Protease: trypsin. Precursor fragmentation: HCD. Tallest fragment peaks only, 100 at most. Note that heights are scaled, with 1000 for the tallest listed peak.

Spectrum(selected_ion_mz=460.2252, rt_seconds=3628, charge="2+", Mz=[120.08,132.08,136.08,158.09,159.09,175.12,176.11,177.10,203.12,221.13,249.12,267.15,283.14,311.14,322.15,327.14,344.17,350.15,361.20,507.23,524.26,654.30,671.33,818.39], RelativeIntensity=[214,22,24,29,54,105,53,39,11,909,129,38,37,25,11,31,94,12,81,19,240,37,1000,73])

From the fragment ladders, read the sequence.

For the precursor at m/z 460.2252 in charge state 2+, the neutral mass is 918.436 Da.

y-ion ladder, read starting at the C-terminus, from H2O plus a proton (19.018):
y1 175.12: +156.10 = R
y2 361.20: +186.08 = W
y3 524.26: +163.06 = Y
y4 671.33: +147.07 = F
y5 818.39: +147.06 = F
From the last y ion up to MH+: 101.05 = T

Matched peptide: TFFYWR. Calculated mass: 918.439 Da.

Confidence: very strong
Labelled peaks:
* 671.33 = y4
* 221.13 = a2
* 524.26 = y3
* 120.08 = imm F
* 249.12 = b2
* 175.12 = y1
* 344.17 = y2-NH3
* 361.20 = y2
* 818.39 = y5
* 159.09 = imm W
* 654.30 = y4-NH3
* 283.14 = internal-FY-CO
* 158.09 = y1-NH3
* 311.14 = internal-FY
* 136.08 = imm Y
* 507.23 = y3-NH3
* 350.15 = internal-YW
* 322.15 = internal-YW-CO